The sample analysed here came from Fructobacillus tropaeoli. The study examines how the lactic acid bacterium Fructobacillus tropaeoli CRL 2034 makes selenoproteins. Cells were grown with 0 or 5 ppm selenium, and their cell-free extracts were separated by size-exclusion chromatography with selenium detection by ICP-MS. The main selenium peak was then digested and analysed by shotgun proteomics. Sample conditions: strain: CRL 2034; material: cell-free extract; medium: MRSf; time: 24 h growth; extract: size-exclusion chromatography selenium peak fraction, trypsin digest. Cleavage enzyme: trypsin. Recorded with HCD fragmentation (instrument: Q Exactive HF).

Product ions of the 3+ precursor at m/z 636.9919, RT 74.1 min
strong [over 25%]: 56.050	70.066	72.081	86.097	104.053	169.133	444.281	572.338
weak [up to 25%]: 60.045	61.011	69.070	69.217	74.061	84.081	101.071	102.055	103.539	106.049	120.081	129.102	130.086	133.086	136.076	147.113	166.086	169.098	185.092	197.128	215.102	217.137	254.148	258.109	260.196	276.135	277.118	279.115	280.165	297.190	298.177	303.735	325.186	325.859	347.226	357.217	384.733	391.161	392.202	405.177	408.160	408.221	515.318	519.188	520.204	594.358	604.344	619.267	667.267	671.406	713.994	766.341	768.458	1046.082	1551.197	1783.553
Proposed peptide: VDFQEFMIMPVGAPSIK 0.99
Mods: none; Elemental formula: C88H137N19O24S2; Calculated mass: 1907.9525 Da; Precursor error: +0.7 ppm; Explained intensity: 80%; Bonds covered: 11 of 16; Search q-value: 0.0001; From protein: Enolase (eno, A0A3F3HFR4); Organism: Fructobacillus tropaeoli; Neutral mass: 1907.954 Da; Residues whose order the peaks leave open: V1-D2, F3-E5, M7-M9
Labelled peaks: {"y_1": 147.113, "y_1^2": 74.061, "y_2": 260.196, "y_3": 347.226, "y_4": 444.281, "y_5": 515.318, "y_6": 572.338, "y_7": 671.406, "y_8": 768.458, "y_8^2": 384.733, "b_2": 215.102, "b_5": 619.267, "b_6": 766.341, "y_1-H2O": 129.102, "y_1-NH3": 130.086, "internal AP": 169.098, "internal PV-CO": 169.133, "internal PS": 185.092, "internal PV": 197.128, "internal PVG": 254.148, "internal QE": 258.109, "internal FQ": 276.135, "internal EF": 277.118, "internal FM": 279.115, "internal PSI-H2O": 280.165, "internal PSI": 298.177, "internal PVGA": 325.186, "internal DFQ": 391.161, "internal FMI": 392.202, "internal FQE": 405.177, "internal EFM": 408.160, "internal DFQE": 520.204, "imm(S)": 60.045, "imm(P)": 70.066, "imm(V)": 72.081, "imm(K-NH3)": 84.081, "imm(L/I)": 86.097, "imm(Q)": 101.071, "imm(E)": 102.055, "imm(M)": 104.053, "imm(F)": 120.081}